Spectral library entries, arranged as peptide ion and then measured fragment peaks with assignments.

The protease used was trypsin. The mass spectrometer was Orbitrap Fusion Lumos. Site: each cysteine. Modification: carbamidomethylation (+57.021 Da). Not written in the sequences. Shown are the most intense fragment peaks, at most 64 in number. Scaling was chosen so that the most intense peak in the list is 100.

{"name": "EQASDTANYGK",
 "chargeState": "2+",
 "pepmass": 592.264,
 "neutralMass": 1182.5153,
 "masses": [102.055,110.071,129.066,129.102,130.086,131.081,136.075,147.076,147.113,159.076,195.076,204.134,212.103,217.082,222.088,223.071,228.097,234.145,240.097,241.077,241.106,258.108,266.113,278.114,283.139,286.104,287.134,294.107,311.135,329.144,353.144,357.138,367.197,375.151,380.157,381.141,398.167,428.176,446.192,464.213,481.239,489.196,552.277,565.227,596.220,614.241,636.296,652.254,653.326,671.314,723.287,750.337,751.333,768.351,837.366,837.374,855.382,908.401,919.432,926.419,1036.441,1036.462,1165.532,1182.545],
 "heights": [15,4,49,15,6,6,3,13,11,6,7,27,23,4,4,10,4,4,100,9,6,20,5,4,4,4,5,8,32,4,4,6,38,4,4,3,6,3,5,10,30,4,28,4,5,4,3,4,42,4,5,5,5,41,15,8,63,13,4,77,6,10,5,19],
 "ion": ["a1","","","y1-H2O","y1-NH3","AS-CO internal","immonium Y","","y1","AS internal","","y2","","DT internal","","","","","b2-H2O","","","b2","","NY internal","","","QAS internal","","b3-H2O","b3","","","y3","ASDT internal","","","b4-H2O","","","y4-NH3","y4","","y5","","","b6-H2O","y6-NH3","","y6","","","y7-H2O","","y7","","y8-H2O","y8","y9-H2O","","y9","","y10-H2O","",""]}
Estimated confidence: 0.99

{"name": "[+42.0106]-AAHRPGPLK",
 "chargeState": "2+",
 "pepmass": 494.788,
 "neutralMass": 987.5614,
 "masses": [110.071,114.054,128.081,129.065,129.102,130.086,136.075,147.112,150.232,156.075,178.211,183.148,185.092,209.102,240.135,252.139,258.926,273.149,277.140,285.369,294.159,308.668,315.695,316.666,317.161,322.150,322.961,337.225,351.200,357.249,394.233,414.270,430.740,436.227,461.224,473.783,478.250,485.734,486.226,486.280,509.230,511.323,525.262,632.322,658.373,661.296,667.423,679.305,701.417,729.375,729.394,747.415,786.477,804.479,814.469,842.464,860.472,875.517,875.525,988.569],
 "heights": [13,2,1,3,15,14,4,19,1,2,3,1,2,3,2,1,1,2,2,1,6,2,3,7,3,5,2,4,5,4,2,4,4,3,2,2,19,4,2,4,6,18,2,14,3,3,17,2,2,11,3,2,2,31,35,22,4,16,6,100],
 "ion": ["immonium H","b1","","","y1-H2O","y1-NH3","","y1","","","","","b2","AH internal","","","","","","","a3","","","b6 2+","","b3","","","","y3","y7-NH3 2+","y4","","","b4-NH3","","b4","","","","","y5","","b6","","","y6","","","b7","","","","y7","a8","b8","","y8","","p"]}
Estimated confidence: 0.99